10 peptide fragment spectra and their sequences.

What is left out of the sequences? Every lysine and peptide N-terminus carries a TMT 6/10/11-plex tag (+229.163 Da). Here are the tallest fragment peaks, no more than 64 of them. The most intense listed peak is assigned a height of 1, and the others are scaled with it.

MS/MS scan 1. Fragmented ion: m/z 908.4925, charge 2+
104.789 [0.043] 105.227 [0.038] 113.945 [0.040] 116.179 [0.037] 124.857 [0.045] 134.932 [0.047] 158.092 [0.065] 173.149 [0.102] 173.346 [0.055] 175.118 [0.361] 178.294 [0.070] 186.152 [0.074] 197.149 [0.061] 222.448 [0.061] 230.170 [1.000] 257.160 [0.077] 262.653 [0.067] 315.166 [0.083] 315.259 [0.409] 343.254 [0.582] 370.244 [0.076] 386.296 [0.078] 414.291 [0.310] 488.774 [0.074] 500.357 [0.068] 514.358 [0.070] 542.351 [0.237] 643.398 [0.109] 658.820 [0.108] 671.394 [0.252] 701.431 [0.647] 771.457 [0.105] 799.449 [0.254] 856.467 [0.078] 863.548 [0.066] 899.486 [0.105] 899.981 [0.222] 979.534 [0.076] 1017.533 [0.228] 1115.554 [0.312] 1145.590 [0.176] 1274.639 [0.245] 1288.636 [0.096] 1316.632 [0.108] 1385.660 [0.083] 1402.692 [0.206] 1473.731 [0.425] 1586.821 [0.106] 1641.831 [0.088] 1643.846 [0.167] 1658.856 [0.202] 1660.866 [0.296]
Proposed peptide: LAQEQGSGDNSLLVR
Confidence in the match: 0.99
Calculated mass: 1814.9689 Da
Error: +0.8 ppm
Bonds covered: 9 of 14
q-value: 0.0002
Protein match: Vacuolar protein sorting-associated protein 51 homolog (VPS51, A0A8C0MUA6)
Position in protein: 355-369
Labelled peaks: 158.092 y(1)-NH3 | 175.118 y(1) | 230.170 whole tag | 257.160 y(2)-NH3 | 315.166 NSL internal | 315.259 a(1) | 343.254 b(1) | 370.244 y(3)-NH3 | 386.296 a(2) | 414.291 b(2) | 500.357 y(4) | 514.358 a(3) | 542.351 b(3) | 643.398 a(4) | 671.394 b(4) | 701.431 y(6) | 771.457 a(5) | 799.449 b(5) | 856.467 b(6) | 899.486 precursor-H2O^2 | 899.981 precursor-NH3^2 | 1017.533 y(10) | 1115.554 b(9) | 1145.590 y(11) | 1274.639 y(12) | 1288.636 a(11) | 1316.632 b(11) | 1385.660 y(13)-NH3 | 1402.692 y(13) | 1473.731 y(14)

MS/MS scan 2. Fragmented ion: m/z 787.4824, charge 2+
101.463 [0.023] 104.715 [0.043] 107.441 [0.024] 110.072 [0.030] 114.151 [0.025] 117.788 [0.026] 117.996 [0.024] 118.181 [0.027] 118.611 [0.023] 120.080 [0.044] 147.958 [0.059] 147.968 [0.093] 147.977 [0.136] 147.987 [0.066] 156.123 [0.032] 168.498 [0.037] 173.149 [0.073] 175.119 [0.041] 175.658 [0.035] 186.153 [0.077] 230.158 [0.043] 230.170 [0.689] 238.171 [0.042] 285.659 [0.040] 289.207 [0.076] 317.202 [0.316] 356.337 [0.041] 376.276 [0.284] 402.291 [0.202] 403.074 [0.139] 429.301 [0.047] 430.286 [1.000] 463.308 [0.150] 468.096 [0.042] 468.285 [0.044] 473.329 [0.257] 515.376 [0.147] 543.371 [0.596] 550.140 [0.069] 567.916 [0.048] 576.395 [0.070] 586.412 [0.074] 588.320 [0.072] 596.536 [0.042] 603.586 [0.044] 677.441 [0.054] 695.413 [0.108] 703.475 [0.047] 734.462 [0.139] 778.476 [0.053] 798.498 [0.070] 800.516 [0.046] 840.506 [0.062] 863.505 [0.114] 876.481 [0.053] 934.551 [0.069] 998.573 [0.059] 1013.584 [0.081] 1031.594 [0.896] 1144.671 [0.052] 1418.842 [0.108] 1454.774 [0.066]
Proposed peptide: SLIPAEGTLSK
Confidence in the match: 0.99
Calculated mass: 1572.9493 Da
Error: +0.6 ppm
Bonds covered: 9 of 10
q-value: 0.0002
Protein match: RNA-binding protein 34 (RBM34, A0A8C0MDS3)
Position in protein: 215-225
Labelled peaks: 230.170 whole tag | 289.207 a(1) | 317.202 b(1) | 376.276 y(1) | 402.291 a(2) | 430.286 b(2) | 463.308 y(2) | 515.376 a(3) | 543.371 b(3) | 576.395 y(3) | 677.441 y(4) | 734.462 y(5) | 778.476 precursor-H2O^2 | 840.506 b(6) | 863.505 y(6) | 998.573 b(8) | 1013.584 y(8)-H2O | 1031.594 y(8) | 1144.671 y(9)

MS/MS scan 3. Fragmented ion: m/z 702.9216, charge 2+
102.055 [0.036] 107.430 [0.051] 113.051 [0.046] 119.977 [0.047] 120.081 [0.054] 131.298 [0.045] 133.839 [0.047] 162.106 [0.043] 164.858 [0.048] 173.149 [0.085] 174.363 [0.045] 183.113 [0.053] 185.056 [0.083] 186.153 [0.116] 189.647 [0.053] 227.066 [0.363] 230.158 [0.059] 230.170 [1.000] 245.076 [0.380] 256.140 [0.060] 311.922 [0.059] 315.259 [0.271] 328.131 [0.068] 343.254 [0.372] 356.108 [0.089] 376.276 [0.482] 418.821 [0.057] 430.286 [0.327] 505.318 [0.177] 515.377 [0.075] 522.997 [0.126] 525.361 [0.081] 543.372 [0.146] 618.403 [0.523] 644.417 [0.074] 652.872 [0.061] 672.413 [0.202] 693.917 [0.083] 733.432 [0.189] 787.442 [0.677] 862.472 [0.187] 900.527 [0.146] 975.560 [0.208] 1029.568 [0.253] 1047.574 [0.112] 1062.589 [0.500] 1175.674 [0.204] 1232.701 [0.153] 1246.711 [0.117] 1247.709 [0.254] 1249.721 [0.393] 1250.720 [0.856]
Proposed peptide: LSLEDLEK
Confidence in the match: 0.99
Calculated mass: 1403.8277 Da
Error: +0.6 ppm
Bonds covered: 7 of 7
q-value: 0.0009
Protein match: Inositol polyphosphate-5-phosphatase F (INPP5F, A0A8I3P4E4)
Position in protein: 681-688
Labelled peaks: 102.055 imm. E | 227.066 ED-H2O internal | 230.170 whole tag | 245.076 ED internal | 315.259 a(1) | 343.254 b(1) | 376.276 y(1) | 430.286 b(2) | 505.318 y(2) | 515.377 a(3) | 525.361 b(3)-H2O | 543.372 b(3) | 618.403 y(3) | 644.417 a(4) | 672.413 b(4) | 693.917 precursor-H2O^2 | 733.432 y(4) | 787.442 b(5) | 862.472 y(5) | 900.527 b(6) | 975.560 y(6) | 1029.568 b(7) | 1062.589 y(7)

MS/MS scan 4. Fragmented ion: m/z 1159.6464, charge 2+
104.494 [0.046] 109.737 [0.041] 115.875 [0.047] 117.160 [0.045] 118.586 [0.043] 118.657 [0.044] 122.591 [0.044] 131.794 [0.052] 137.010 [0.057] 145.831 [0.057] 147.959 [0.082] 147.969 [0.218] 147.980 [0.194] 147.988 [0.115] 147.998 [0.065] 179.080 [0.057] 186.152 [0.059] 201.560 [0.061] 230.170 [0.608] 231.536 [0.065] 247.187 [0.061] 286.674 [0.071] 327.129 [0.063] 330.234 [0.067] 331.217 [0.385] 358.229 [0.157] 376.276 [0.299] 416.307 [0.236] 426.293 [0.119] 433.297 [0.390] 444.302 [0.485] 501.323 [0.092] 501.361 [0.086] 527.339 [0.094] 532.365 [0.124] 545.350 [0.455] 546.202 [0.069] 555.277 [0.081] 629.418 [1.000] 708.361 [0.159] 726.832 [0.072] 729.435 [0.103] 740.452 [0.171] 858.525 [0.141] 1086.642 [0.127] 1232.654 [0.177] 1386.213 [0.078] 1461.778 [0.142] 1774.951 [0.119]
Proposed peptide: TITPSSSTLDVETQPVGK
Confidence in the match: 0.99
Calculated mass: 2317.2783 Da
Error: -0.0 ppm
Bonds covered: 10 of 17
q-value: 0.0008
Labelled peaks: 230.170 whole tag | 331.217 b(1) | 376.276 y(1) | 416.307 a(2) | 426.293 b(2)-H2O | 433.297 y(2) | 444.302 b(2) | 527.339 b(3)-H2O | 532.365 y(3) | 545.350 b(3) | 629.418 y(4) | 729.435 b(5) | 740.452 y(5)-NH3 | 858.525 y(6) | 1086.642 y(8) | 1232.654 b(10)

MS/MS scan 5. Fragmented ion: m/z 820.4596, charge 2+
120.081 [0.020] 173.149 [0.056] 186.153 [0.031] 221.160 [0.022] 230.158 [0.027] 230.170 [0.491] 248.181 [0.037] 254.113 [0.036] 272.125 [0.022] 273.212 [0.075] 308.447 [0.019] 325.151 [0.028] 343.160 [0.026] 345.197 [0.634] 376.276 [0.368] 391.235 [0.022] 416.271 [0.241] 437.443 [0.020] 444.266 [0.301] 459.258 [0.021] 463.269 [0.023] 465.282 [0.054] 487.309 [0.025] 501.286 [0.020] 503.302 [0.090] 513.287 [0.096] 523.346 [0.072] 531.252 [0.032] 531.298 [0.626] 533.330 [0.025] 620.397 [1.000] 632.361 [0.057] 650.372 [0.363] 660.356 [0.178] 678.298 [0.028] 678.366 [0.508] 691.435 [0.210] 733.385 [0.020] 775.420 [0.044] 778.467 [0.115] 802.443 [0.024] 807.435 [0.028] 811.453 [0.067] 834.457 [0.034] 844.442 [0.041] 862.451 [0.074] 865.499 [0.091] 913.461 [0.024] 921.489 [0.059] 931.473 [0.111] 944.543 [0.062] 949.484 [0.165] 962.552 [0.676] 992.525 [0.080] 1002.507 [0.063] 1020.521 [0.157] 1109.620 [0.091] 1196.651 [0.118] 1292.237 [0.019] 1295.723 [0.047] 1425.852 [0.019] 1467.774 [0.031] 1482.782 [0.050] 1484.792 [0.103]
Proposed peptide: DVSFPSSAPFK
Confidence in the match: 0.99
Calculated mass: 1638.9023 Da
Error: +1.4 ppm
Bonds covered: 10 of 10
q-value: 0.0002
Protein match: Mucin-1 (MUC1, A0A8C0PE41)
Position in protein: 425-435
Labelled peaks: 120.081 imm. F | 230.170 whole tag | 254.113 PSS-H2O internal | 272.125 PSS internal | 343.160 PSSA internal | 345.197 b(1) | 376.276 y(1) | 416.271 a(2) | 444.266 b(2) | 503.302 a(3) | 513.287 b(3)-H2O | 523.346 y(2) | 531.298 b(3) | 620.397 y(3) | 650.372 a(4) | 660.356 b(4)-H2O | 678.366 b(4) | 691.435 y(4) | 775.420 b(5) | 778.467 y(5) | 811.453 precursor-H2O^2 | 834.457 a(6) | 844.442 b(6)-H2O | 862.451 b(6) | 865.499 y(6) | 921.489 a(7) | 931.473 b(7)-H2O | 944.543 y(7)-H2O | 949.484 b(7) | 962.552 y(7) | 992.525 a(8) | 1002.507 b(8)-H2O | 1020.521 b(8) | 1109.620 y(8) | 1196.651 y(9) | 1295.723 y(10)

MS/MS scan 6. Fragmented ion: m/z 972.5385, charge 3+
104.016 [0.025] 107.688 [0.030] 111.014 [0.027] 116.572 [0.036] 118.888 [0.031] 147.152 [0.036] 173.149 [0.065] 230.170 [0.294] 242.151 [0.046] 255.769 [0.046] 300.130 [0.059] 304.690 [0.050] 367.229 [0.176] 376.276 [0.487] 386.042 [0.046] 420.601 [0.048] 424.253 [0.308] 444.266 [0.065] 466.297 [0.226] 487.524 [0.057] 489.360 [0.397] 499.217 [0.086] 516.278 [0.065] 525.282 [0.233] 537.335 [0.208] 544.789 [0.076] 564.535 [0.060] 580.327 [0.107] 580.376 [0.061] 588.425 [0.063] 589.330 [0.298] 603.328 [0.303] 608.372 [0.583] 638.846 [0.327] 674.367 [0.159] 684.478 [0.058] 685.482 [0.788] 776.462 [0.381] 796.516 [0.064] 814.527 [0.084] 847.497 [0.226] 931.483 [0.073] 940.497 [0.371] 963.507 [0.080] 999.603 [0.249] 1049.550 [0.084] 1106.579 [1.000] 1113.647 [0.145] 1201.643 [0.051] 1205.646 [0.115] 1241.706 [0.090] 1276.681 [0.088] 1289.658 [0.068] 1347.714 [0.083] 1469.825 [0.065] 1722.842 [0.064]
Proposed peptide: HVAAPAASDGVAAVEVQNGQEPVIK
Confidence in the match: 0.99
Calculated mass: 2914.5918 Da
Error: +0.6 ppm
Bonds covered: 20 of 24
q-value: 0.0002
Protein match: Double-stranded RNA-specific adenosine deaminase (ADAR, A0A8P0NIR6)
Position in protein: 338-362
Labelled peaks: 230.170 whole tag | 242.151 VAA internal | 300.130 QNG internal | 304.690 b(4)^2 | 367.229 b(1) | 376.276 y(1) | 424.253 b(7)^2 | 466.297 b(2) | 489.360 y(2) | 499.217 PAASDG internal | 516.278 b(9)-H2O^2 | 525.282 b(9)^2 | 537.335 b(3) | 544.789 b(10)-H2O^2 | 580.376 a(4) | 588.425 y(3) | 603.328 b(11)^2 | 608.372 b(4) | 638.846 b(12)^2 | 674.367 b(13)^2 | 685.482 y(4) | 776.462 b(6) | 796.516 y(5)-H2O | 814.527 y(5) | 847.497 b(7) | 999.603 y(7) | 1049.550 b(9) | 1106.579 b(10) | 1113.647 y(8) | 1205.646 b(11) | 1241.706 y(9) | 1276.681 b(12) | 1347.714 b(13) | 1469.825 y(11)

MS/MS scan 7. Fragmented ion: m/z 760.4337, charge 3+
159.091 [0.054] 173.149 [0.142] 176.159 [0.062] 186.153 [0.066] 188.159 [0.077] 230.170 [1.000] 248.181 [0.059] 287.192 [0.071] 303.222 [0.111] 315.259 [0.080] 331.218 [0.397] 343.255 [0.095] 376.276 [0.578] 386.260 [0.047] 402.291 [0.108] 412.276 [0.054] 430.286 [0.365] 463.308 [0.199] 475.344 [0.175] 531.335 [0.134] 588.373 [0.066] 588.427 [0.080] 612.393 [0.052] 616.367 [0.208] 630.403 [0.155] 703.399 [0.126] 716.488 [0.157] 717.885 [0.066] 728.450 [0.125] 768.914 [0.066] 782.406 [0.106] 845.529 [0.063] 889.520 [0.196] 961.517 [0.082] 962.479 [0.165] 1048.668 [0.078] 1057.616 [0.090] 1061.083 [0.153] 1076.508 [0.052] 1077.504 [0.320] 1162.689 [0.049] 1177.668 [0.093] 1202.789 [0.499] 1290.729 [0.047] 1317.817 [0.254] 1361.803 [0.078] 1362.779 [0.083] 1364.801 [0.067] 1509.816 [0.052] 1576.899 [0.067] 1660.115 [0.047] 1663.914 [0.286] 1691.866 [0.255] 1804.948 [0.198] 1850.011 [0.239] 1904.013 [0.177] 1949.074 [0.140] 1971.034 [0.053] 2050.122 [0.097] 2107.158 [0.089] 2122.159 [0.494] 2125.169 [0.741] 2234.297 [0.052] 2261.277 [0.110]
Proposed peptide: TVWSSGDDKEQLVK
Confidence in the match: 0.99
Calculated mass: 2278.2777 Da
Error: +0.7 ppm
Bonds covered: 11 of 13
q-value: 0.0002
Labelled peaks: 159.091 imm. W | 230.170 whole tag | 303.222 a(1) | 331.218 b(1) | 376.276 y(1) | 402.291 a(2) | 412.276 b(2)-H2O | 430.286 b(2) | 475.344 y(2) | 588.373 a(3) | 588.427 y(3) | 616.367 b(3) | 703.399 b(4) | 716.488 y(4) | 717.885 b(9)^2 | 728.450 KEQL internal | 782.406 b(10)^2 | 845.529 y(5) | 962.479 b(7) | 1077.504 b(8) | 1202.789 y(6) | 1317.817 y(7) | 1576.899 y(10) | 1663.914 y(11) | 1691.866 b(11) | 1804.948 b(12) | 1850.011 y(12) | 1904.013 b(13) | 1949.074 y(13)

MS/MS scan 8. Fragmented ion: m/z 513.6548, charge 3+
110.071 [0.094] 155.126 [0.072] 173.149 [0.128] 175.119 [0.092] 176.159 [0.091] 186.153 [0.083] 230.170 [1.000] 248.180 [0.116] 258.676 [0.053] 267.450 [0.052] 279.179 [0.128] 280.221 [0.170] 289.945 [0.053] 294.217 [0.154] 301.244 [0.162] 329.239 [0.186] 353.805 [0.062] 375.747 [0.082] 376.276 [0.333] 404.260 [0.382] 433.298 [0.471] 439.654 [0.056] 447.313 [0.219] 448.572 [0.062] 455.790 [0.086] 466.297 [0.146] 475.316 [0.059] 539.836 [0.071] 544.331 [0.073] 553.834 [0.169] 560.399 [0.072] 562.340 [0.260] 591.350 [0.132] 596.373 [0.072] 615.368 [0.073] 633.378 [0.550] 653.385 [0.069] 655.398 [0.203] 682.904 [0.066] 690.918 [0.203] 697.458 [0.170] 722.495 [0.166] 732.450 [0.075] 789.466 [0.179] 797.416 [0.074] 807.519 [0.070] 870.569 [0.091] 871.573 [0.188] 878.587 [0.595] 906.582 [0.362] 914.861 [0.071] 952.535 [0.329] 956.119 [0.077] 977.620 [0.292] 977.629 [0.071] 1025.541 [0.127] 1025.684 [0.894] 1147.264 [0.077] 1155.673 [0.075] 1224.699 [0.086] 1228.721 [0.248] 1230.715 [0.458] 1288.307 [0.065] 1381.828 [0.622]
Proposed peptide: KYGVAEGK
Confidence in the match: 0.99
Calculated mass: 1537.9437 Da
Error: -0.7 ppm
Bonds covered: 7 of 7
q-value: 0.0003
Protein match: Fructose-2,6-bisphosphatase TIGAR (TIGAR, A0A8C0TN64)
Position in protein: 139-146
Labelled peaks: 230.170 whole tag | 294.217 b(1)^2 | 375.747 b(2)^2 | 376.276 y(1) | 404.260 b(3)^2 | 433.298 y(2) | 544.331 y(3)-H2O | 553.834 b(6)^2 | 562.340 y(3) | 615.368 y(4)-H2O | 633.378 y(4) | 722.495 a(2) | 732.450 y(5) | 789.466 y(6) | 807.519 b(3) | 878.587 a(4) | 906.582 b(4) | 952.535 y(7) | 977.620 b(5)

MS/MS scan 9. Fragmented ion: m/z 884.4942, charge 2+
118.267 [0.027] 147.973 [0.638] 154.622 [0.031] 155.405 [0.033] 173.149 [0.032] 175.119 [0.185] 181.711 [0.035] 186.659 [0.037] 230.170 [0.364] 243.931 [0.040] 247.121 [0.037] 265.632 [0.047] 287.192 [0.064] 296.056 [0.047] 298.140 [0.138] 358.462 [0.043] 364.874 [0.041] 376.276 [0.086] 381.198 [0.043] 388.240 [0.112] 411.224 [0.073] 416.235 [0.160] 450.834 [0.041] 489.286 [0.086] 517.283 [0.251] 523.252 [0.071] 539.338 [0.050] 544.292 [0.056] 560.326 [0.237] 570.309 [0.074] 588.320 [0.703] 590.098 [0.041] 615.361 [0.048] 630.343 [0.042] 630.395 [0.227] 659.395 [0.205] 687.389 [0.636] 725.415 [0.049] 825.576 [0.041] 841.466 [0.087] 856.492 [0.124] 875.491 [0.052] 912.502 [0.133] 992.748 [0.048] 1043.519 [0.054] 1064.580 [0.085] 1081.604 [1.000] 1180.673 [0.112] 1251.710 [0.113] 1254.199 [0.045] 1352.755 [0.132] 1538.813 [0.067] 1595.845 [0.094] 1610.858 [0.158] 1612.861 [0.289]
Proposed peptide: GETAVPGAPEALSALR
Confidence in the match: 0.99
Calculated mass: 1766.9730 Da
Error: +0.5 ppm
Bonds covered: 9 of 15
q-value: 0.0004
Protein match: Glycerol-3-phosphate phosphatase (PGP, A0A8C0LW98)
Position in protein: 42-57
Labelled peaks: 175.119 y(1) | 230.170 whole tag | 287.192 b(1) | 298.140 APE internal | 388.240 a(2) | 411.224 PEAL internal | 416.235 b(2) | 489.286 a(3) | 517.283 b(3) | 523.252 PGAPEA internal | 560.326 a(4) | 570.309 b(4)-H2O | 588.320 b(4) | 630.395 y(6) | 659.395 a(5) | 687.389 b(5) | 841.466 b(7) | 856.492 y(8) | 875.491 precursor-H2O^2 | 912.502 b(8) | 1064.580 y(11)-NH3 | 1081.604 y(11) | 1180.673 y(12) | 1251.710 y(13) | 1352.755 y(14)

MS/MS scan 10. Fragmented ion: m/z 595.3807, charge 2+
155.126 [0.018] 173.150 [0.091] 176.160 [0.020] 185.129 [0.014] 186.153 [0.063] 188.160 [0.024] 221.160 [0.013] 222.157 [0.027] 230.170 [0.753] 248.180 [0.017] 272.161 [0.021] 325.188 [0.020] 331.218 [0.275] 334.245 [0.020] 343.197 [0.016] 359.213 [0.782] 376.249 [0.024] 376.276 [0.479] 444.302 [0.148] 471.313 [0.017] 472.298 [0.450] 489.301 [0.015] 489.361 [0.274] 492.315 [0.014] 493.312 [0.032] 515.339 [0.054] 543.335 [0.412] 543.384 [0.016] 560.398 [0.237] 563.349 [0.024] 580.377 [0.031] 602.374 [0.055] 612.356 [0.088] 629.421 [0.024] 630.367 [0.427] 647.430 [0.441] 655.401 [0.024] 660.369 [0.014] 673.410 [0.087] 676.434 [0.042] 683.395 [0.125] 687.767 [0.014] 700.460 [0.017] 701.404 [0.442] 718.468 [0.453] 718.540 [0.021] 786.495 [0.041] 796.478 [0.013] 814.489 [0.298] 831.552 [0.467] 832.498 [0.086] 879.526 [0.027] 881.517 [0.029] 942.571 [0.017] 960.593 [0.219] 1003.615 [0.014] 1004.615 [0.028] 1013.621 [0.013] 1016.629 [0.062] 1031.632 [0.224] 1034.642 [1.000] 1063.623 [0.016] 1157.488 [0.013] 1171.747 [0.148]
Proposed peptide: ELASALK
Confidence in the match: 0.95
Calculated mass: 1188.7484 Da
Error: -1.3 ppm
Bonds covered: 6 of 6
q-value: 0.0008
Labelled peaks: 185.129 LA internal | 230.170 whole tag | 272.161 LAS internal | 331.218 a(1) | 343.197 LASA internal | 359.213 b(1) | 376.276 y(1) | 444.302 a(2) | 472.298 b(2) | 489.361 y(2) | 515.339 a(3) | 543.335 b(3) | 560.398 y(3) | 602.374 a(4) | 612.356 b(4)-H2O | 629.421 y(4)-H2O | 630.367 b(4) | 647.430 y(4) | 673.410 a(5) | 683.395 b(5)-H2O | 700.460 y(5)-H2O | 701.404 b(5) | 718.468 y(5) | 786.495 a(6) | 796.478 b(6)-H2O | 814.489 b(6) | 831.552 y(6)

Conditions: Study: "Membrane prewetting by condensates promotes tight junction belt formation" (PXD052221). The sample is from Canis lupus familiaris. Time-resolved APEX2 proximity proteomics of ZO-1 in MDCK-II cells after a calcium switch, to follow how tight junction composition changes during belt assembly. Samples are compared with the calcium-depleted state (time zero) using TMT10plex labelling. The peptides come from proteins digested with trypsin. Acquisition instrument: Orbitrap Fusion Lumos.